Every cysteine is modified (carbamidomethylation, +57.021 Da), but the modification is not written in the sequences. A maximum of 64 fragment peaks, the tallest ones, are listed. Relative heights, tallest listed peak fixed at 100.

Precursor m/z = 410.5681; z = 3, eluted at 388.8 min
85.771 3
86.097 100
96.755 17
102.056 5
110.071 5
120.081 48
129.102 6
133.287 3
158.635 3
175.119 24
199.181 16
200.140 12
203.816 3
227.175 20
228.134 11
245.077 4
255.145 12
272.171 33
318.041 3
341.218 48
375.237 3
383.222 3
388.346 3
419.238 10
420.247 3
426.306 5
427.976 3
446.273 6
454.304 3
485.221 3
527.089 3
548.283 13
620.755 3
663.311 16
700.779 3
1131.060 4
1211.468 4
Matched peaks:
86.097  immonium L/I
102.056  immonium E
120.081  immonium F
175.119  y1
199.181  a2
200.140  internal IN-CO
227.175  b2
228.134  internal IN
245.077  internal DE
255.145  y2-NH3
272.171  y2
341.218  b3
419.238  y3
426.306  a4
454.304  b4
548.283  y4
663.311  y5
Possible peptides:
#1 LINLLDEFPR (99%)
PTMs: none
Elemental formula: C57H92N14O16
Intensity explained: 82%
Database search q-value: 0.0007
Neutral mass: 1228.682 Da
Order not fixed by the main ion series: none

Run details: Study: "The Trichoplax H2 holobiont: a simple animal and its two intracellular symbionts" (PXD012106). This sample is of Trichoplax sp. H2 origin. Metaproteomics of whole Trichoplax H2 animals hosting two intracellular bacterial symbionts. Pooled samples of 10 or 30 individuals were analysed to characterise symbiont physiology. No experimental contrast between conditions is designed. Sample conditions: material: whole animals. The sample was digested using trypsin. Which instrument and fragmentation? Q Exactive and HCD.